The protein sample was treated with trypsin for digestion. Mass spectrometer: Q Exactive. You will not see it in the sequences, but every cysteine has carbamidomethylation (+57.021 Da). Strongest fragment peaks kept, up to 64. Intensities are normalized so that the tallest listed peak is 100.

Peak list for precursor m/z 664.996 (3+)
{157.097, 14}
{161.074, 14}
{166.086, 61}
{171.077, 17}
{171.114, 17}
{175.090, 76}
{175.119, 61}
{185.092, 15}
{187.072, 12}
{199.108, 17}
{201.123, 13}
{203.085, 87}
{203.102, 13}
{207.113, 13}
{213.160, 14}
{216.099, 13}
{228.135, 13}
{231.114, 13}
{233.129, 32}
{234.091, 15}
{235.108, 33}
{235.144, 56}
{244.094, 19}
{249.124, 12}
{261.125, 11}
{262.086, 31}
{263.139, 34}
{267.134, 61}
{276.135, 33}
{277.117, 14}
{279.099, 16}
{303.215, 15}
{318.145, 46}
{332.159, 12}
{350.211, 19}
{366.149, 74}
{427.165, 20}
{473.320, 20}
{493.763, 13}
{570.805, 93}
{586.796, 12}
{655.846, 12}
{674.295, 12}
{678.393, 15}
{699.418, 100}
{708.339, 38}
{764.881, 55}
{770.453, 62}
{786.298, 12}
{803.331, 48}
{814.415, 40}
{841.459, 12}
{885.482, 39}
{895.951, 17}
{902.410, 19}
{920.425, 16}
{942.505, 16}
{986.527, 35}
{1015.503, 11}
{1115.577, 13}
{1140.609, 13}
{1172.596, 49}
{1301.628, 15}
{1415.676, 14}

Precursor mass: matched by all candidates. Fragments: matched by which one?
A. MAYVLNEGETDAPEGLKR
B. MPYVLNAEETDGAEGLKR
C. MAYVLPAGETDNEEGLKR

The answer is A.

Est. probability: 99%
Fragment matches:
175.119,y1
303.215,y2
473.320,y4
699.418,y6
350.211,y6 2+
770.453,y7
885.482,y8
986.527,y9
493.763,y9 2+
1115.577,y10
1172.596,y11
586.796,y11 2+
1301.628,y12
1415.676,y13
708.339,y13 2+
764.881,y14 2+
814.415,y15 2+
895.951,y16 2+
203.085,b2
366.149,b3
175.090,a2
171.114,internal-GL
187.072,internal-EG
207.113,internal-AY-CO
213.160,internal-VL
216.099,internal-NE-CO
228.135,internal-LN
235.108,internal-AY
235.144,internal-YV-CO
244.094,internal-NE
263.139,internal-YV